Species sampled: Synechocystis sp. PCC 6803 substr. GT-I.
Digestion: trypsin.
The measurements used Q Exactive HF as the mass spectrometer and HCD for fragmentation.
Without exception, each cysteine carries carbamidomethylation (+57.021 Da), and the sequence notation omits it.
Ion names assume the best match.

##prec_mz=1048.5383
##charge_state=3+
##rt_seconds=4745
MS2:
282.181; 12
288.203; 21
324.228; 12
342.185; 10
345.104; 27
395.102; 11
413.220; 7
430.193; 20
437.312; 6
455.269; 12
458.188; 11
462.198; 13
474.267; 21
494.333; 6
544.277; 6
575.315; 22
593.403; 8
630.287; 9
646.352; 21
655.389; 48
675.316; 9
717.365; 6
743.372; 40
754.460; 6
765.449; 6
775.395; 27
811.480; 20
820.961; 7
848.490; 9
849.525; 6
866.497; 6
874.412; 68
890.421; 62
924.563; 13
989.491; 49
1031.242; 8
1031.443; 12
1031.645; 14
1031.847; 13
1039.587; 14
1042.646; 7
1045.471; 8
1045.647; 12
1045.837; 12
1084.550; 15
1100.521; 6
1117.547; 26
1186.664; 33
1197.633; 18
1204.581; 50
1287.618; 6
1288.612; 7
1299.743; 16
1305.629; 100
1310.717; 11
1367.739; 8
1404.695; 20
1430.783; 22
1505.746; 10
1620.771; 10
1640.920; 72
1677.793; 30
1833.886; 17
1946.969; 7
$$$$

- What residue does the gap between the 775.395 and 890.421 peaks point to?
  The gap equals 115.026 and corresponds to aspartate (D), which has a residue mass of 115.027.

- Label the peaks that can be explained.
  y2 +IR: 288.203
y4 +GE: 474.267
y5 +T: 575.315
y6 +A: 646.352
y7 +E: 775.395
y8 +D: 890.421
y9 +V: 989.491
y10 +Q: 1117.547
y11 +S: 1204.581
y12 +T: 1305.629
y13 +V: 1404.695
y14 +T: 1505.746
y15 +D: 1620.771
y16 +G: 1677.793
y18 +GV: 1833.886
y19 +I: 1946.969
b4: 462.198
b6 +PA: 630.287
b7 +L: 743.372
b8 +M: 874.412
b10 +PL: 1084.550
b11 +I: 1197.633
b12 +I: 1310.717
b13 +G: 1367.739
y10-NH3: 1100.521
y12-H2O: 1287.618
y12-NH3: 1288.612
int(PAL): 282.181
int(PLI): 324.228
int(LMP): 342.185
int(PALM): 413.220
int(SQVD): 430.193
int(PLII): 437.312
int(LMPL): 455.269
int(PLIIG): 494.333
int(PLIIGV): 593.403

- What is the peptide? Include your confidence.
  AQFDPALMPLIIGVGDTVTSQVDEATGEIR, probability 99%